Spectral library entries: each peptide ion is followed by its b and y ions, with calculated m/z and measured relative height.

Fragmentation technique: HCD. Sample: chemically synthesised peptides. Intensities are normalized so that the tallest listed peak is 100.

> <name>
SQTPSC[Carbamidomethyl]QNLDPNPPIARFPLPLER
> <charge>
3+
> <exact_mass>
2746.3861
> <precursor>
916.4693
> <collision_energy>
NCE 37
| mass | height | annotation |
| --- | --- | --- |
| 175.119 | 14 | y1 |
| 216.098 | 13 | b2 |
| 317.146 | 3 | b3 |
| 514.298 | 4 | y4 |
| 654.893 | 1 | y11++ |
| 703.419 | 18 | y12++ |
| 724.435 | 6 | y6 |
| 760.441 | 2 | y13++ |
| 808.967 | 100 | y14++ |
| 866.481 | 3 | y15++ |
| 871.504 | 5 | y7 |
| 923.023 | 2 | y16++ |
| 980.044 | 3 | y17++ |
| 1044.073 | 2 | y18++ |
| 1167.605 | 2 | y20++ |
| 1216.131 | 3 | y21++ |

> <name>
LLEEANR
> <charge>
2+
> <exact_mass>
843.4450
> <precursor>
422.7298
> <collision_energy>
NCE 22
| mass | height | annotation |
| --- | --- | --- |
| 227.175 | 29 | b2 |
| 289.162 | 2 | y2 |
| 309.646 | 2 | y5++ |
| 356.218 | 3 | b3 |
| 360.199 | 6 | y3 |
| 366.188 | 6 | y6++ |
| 489.242 | 16 | y4 |
| 618.284 | 100 | y5 |
| 731.368 | 15 | y6 |

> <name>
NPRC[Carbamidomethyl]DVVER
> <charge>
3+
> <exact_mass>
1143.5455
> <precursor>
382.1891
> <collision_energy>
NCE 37
| mass | height | annotation |
| --- | --- | --- |
| 175.119 | 100 | y1 |
| 202.119 | 2 | y3++ |
| 212.103 | 1 | b2 |
| 304.162 | 52 | y2 |
| 309.166 | 3 | y5++ |
| 403.230 | 76 | y3 |
| 467.232 | 3 | y7++ |
| 502.298 | 17 | y4 |
| 515.759 | 10 | y8++ |
| 528.235 | 1 | b4 |
| 617.325 | 5 | y5 |
| 643.262 | 17 | b5 |
| 742.330 | 1 | b6 |
| 777.356 | 7 | y6 |

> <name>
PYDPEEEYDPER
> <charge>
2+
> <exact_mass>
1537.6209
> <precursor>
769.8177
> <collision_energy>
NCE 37
| mass | height | annotation |
| --- | --- | --- |
| 175.119 | 18 | y1 |
| 261.123 | 7 | b2 |
| 304.162 | 4 | y2 |
| 376.150 | 22 | b3 |
| 401.214 | 100 | y3 |
| 516.241 | 2 | y4 |
| 582.246 | 1 | y9++ |
| 679.305 | 6 | y5 |
| 808.347 | 6 | y6 |
| 937.390 | 8 | y7 |
| 1066.432 | 4 | y8 |
| 1163.485 | 31 | y9 |
| 1278.512 | 4 | y10 |
| 1441.575 | 2 | y11 |

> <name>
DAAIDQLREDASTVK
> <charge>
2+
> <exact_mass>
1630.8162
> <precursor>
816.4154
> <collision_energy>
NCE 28
| mass | height | annotation |
| --- | --- | --- |
| 147.113 | 80 | y1 |
| 187.071 | 28 | b2 |
| 246.181 | 46 | y2 |
| 258.108 | 77 | b3 |
| 347.229 | 23 | y3 |
| 371.193 | 20 | b4 |
| 434.261 | 16 | y4 |
| 486.219 | 7 | b5 |
| 505.298 | 81 | y5 |
| 564.270 | 10 | b10++ |
| 573.809 | 78 | y10++ |
| 599.789 | 32 | b11++ |
| 614.278 | 8 | b6 |
| 620.325 | 12 | y6 |
| 631.323 | 12 | y11++ |
| 643.305 | 8 | b12++ |
| 687.865 | 23 | y12++ |
| 723.383 | 27 | y13++ |
| 727.362 | 5 | b7 |
| 758.902 | 100 | y14++ |
| 883.463 | 8 | b8 |
| 905.469 | 11 | y8 |
| 1012.506 | 15 | b9 |
| 1018.553 | 5 | y9 |
| 1127.533 | 71 | b10 |
| 1146.611 | 11 | y10 |
| 1198.570 | 25 | b11 |
| 1261.638 | 26 | y11 |
| 1285.602 | 20 | b12 |
| 1374.722 | 5 | y12 |
| 1386.650 | 39 | b13 |
| 1485.718 | 49 | b14 |

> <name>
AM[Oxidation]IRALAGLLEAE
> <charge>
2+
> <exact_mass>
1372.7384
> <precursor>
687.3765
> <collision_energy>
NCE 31
| mass | height | annotation |
| --- | --- | --- |
| 148.060 | 33 | y1 |
| 219.098 | 47 | y2 |
| 348.140 | 7 | y3 |
| 400.726 | 11 | b8++ |
| 457.268 | 41 | b9++ |
| 461.224 | 4 | y4 |
| 488.265 | 1 | b4 |
| 513.810 | 15 | b10++ |
| 521.798 | 2 | y10++ |
| 559.302 | 2 | b5 |
| 578.331 | 8 | b11++ |
| 631.330 | 1 | y6 |
| 672.386 | 9 | b6 |
| 743.423 | 12 | b7 |
| 800.445 | 32 | b8 |
| 913.529 | 100 | b9 |
| 1026.613 | 36 | b10 |
| 1042.589 | 3 | y10 |
| 1155.673 | 28 | y11 |
| 1226.693 | 3 | b12 |

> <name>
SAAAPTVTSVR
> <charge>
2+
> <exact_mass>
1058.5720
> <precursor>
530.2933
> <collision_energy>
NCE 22
| mass | height | annotation |
| --- | --- | --- |
| 159.076 | 12 | b2 |
| 230.114 | 41 | b3 |
| 301.151 | 48 | b4 |
| 361.219 | 1 | y3 |
| 380.222 | 43 | y7++ |
| 415.740 | 13 | y8++ |
| 451.259 | 6 | y9++ |
| 462.267 | 5 | y4 |
| 561.336 | 2 | y5 |
| 598.320 | 1 | b7 |
| 662.383 | 3 | y6 |
| 759.436 | 100 | y7 |
| 830.473 | 10 | y8 |
| 901.510 | 11 | y9 |

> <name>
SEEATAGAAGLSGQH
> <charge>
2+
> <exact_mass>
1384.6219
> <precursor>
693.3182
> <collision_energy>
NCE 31
| mass | height | annotation |
| --- | --- | --- |
| 156.077 | 25 | y1 |
| 217.082 | 75 | b2 |
| 341.157 | 23 | y3 |
| 346.124 | 55 | b3 |
| 417.162 | 26 | b4 |
| 428.189 | 42 | y4 |
| 485.241 | 2 | y11++ |
| 518.209 | 11 | b5 |
| 541.273 | 11 | y5 |
| 589.246 | 6 | b6 |
| 598.294 | 52 | y6 |
| 646.268 | 4 | b7 |
| 669.331 | 50 | y7 |
| 717.305 | 5 | b8 |
| 740.369 | 21 | y8 |
| 788.342 | 2 | b9 |
| 797.390 | 100 | y9 |
| 868.427 | 58 | y10 |
| 969.475 | 43 | y11 |
| 1040.512 | 18 | y12 |
| 1169.555 | 7 | y13 |

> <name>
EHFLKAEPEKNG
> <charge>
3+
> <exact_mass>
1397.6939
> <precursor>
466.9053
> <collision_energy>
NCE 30
| mass | height | annotation |
| --- | --- | --- |
| 190.082 | 20 | y2 |
| 267.109 | 60 | b2 |
| 272.640 | 49 | y5++ |
| 318.177 | 30 | y3 |
| 363.700 | 10 | b6++ |
| 414.177 | 31 | b3 |
| 428.222 | 17 | b7++ |
| 436.727 | 20 | y8++ |
| 544.273 | 100 | y5 |
| 566.803 | 30 | y10++ |
| 673.315 | 7 | y6 |
| 744.352 | 11 | y7 |
| 855.436 | 8 | b7 |
| 872.447 | 7 | y8 |

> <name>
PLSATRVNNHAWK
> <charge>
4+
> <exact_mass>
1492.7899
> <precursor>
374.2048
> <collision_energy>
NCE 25
| mass | height | annotation |
| --- | --- | --- |
| 147.113 | 32 | y1 |
| 211.144 | 19 | b2 |
| 271.148 | 11 | y4++ |
| 298.176 | 5 | b3 |
| 333.192 | 32 | y2 |
| 364.197 | 15 | b10+++ |
| 385.191 | 4 | y6++ |
| 399.548 | 7 | y10+++ |
| 404.229 | 30 | y3 |
| 420.240 | 5 | b8++ |
| 428.558 | 94 | y11+++ |
| 434.725 | 4 | y7++ |
| 466.253 | 25 | y12+++ |
| 477.262 | 10 | b9++ |
| 512.775 | 4 | y8++ |
| 541.288 | 4 | y4 |
| 545.791 | 52 | b10++ |
| 563.299 | 33 | y9++ |
| 581.310 | 9 | b11++ |
| 598.818 | 41 | y10++ |
| 642.334 | 100 | y11++ |

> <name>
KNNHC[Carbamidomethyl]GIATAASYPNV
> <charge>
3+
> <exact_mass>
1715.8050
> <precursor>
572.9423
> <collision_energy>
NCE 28
| mass | height | annotation |
| --- | --- | --- |
| 118.086 | 23 | y1 |
| 232.129 | 19 | y2 |
| 329.182 | 100 | y3 |
| 448.214 | 6 | b8++ |
| 492.245 | 5 | y4 |
| 498.738 | 11 | b9++ |
| 534.256 | 20 | b10++ |
| 569.775 | 44 | b11++ |
| 613.291 | 78 | b12++ |
| 680.819 | 23 | y13++ |
| 694.822 | 67 | b13++ |
| 743.349 | 7 | b14++ |
| 800.370 | 18 | b15++ |
| 824.383 | 7 | b7 |
| 1138.542 | 5 | b11 |
| 1225.574 | 5 | b12 |

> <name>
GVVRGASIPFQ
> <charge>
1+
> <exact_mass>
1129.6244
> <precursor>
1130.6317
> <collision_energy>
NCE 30
| mass | height | annotation |
| --- | --- | --- |
| 147.076 | 10 | y1 |
| 256.166 | 6 | b3 |
| 294.145 | 10 | y2 |
| 391.198 | 100 | y3 |
| 412.267 | 64 | b4 |
| 469.288 | 9 | b5 |
| 504.282 | 16 | y4 |
| 540.325 | 10 | b6 |
| 627.357 | 22 | b7 |
| 740.441 | 53 | b8 |
| 837.494 | 5 | b9 |
| 875.473 | 5 | y8 |
| 984.562 | 44 | b10 |

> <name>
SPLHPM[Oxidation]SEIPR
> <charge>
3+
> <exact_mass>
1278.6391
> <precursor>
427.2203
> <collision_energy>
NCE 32
| mass | height | annotation |
| --- | --- | --- |
| 136.589 | 3 | y2++ |
| 175.119 | 40 | y1 |
| 185.092 | 16 | b2 |
| 272.172 | 67 | y2 |
| 340.165 | 4 | b6++ |
| 385.256 | 36 | y3 |
| 423.213 | 100 | y7++ |
| 435.235 | 15 | b4 |
| 491.742 | 41 | y8++ |
| 514.298 | 19 | y4 |
| 548.284 | 13 | y9++ |
| 596.811 | 22 | y10++ |
| 601.330 | 92 | y5 |
| 748.366 | 21 | y6 |
| 845.419 | 84 | y7 |
| 895.398 | 3 | b8 |